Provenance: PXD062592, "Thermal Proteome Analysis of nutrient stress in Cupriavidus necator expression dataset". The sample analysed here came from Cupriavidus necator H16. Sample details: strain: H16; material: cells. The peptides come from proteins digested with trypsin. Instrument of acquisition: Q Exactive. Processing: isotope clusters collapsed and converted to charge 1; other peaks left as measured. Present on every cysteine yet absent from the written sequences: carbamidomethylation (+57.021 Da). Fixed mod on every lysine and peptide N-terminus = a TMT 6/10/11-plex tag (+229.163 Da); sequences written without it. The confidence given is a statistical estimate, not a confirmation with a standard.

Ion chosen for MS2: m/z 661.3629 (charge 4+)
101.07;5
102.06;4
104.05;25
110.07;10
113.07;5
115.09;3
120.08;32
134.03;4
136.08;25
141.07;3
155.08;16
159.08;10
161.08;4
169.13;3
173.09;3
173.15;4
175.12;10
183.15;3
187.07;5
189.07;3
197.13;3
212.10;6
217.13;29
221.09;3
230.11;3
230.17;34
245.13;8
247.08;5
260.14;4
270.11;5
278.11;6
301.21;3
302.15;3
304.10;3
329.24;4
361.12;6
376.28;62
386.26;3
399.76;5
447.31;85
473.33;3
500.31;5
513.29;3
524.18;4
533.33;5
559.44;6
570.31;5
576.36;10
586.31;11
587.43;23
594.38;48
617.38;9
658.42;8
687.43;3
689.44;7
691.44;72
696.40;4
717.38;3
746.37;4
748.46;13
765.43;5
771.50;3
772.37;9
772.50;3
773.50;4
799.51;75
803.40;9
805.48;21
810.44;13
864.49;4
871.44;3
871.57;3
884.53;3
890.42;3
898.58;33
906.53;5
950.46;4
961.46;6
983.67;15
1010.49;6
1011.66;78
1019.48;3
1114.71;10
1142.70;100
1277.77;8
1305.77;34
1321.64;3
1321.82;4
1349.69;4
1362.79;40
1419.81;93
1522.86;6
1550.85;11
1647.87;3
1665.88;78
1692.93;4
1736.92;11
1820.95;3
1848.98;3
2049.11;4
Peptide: KPDVIMYGGMDATGGPFAK
Estimated probability: 99%
Not ruled out: none found
Formula: C111[13C]12H195N24[15N]3O32S2; Calculated mass: 2641.4217 Da; Mass error: +0.3 ppm; Intensity explained: 82%; Backbone bonds with an ion: 17 of 18; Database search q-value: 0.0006; Source protein: ABC-type transporter, periplasmic component: HAAT family (livK2, Q0K7B6); Position in protein: 243-261; Protein's organism: Cupriavidus necator; Precursor neutral mass: 2641.422 Da; Order not fixed by the main ion series: P2-D3
Peak identities: 1142.70 b6, 1419.81 b9, 447.31 y2, 1011.66 b5, 1665.88 b11, 799.51 b3, 691.44 y4, 376.28 y1, 594.38 y3, 1362.79 b8, 230.17 intact tag, 1305.77 b7, 898.58 b4, 120.08 imm. F, 217.13 int(PF-CO), 136.08 imm. Y, 104.05 imm. M, 587.43 b1, 805.48 y6, 155.08 int(GP), 983.67 a5, 748.46 y5, 1550.85 b10, 1736.92 b12, 1114.71 a6, 159.08 int(TG), 245.13 int(PF), 1277.77 a7, 559.44 a1, 212.10 int(GGP), 1522.86 a10, 278.11 int(YGG), 361.12 int(GGMD), 187.07 int(DA), 906.53 y7, 247.08 int(MD), 161.08 int(GM-CO), 141.07 int(TG-H2O), 302.15 int(GPF), 1820.95 b13-NH3, 230.11 int(ATG), 189.07 int(GM), 173.09 int(AT), 221.09 int(YG), 304.10 int(GMD), 1647.87 b11-H2O